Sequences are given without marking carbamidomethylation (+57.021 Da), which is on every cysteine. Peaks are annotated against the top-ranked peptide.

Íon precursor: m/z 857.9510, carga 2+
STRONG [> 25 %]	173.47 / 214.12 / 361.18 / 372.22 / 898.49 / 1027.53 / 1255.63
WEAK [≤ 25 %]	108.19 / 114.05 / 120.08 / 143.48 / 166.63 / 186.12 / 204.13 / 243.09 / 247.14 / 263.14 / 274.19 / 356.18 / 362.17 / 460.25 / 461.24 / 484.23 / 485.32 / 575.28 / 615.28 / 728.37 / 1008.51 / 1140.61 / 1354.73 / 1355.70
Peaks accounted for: 274.19: y2 +VR; 898.49: y8; 1027.53: y9 +E; 1140.61: y10 +L; 1255.63: y11 +D; 1354.73: y12 +V; 214.12: b2 +[Carbamyl]-AV; 361.18: b3 +F; 460.25: b4 +V; 575.28: b5 +D; 186.12: a2; 247.14: int(VF); 362.17: int(FVD); 120.08: imm F
Top candidate: [Carbamyl]-AVFVDLEPAVIDEVR - highly likely, 85% / another sequence or form - less likely, 15%
Modified residues: carbamylation on the N-terminus | Calculated mass: 1713.8938 Da | Error: -3.7 ppm | Observed mass: 1713.887 Da

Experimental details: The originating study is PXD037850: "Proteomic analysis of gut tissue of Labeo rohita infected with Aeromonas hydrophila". Species of origin: Labeo rohita. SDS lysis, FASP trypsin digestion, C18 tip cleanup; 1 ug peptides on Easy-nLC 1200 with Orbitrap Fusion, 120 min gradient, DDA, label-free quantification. Sample details: material: intestine tissue; treatment: vehicle (PBS injection); time: 48 hours post infection. Enzymatic digestion was performed using trypsin. Instrument and fragmentation method: Orbitrap Fusion, HCD.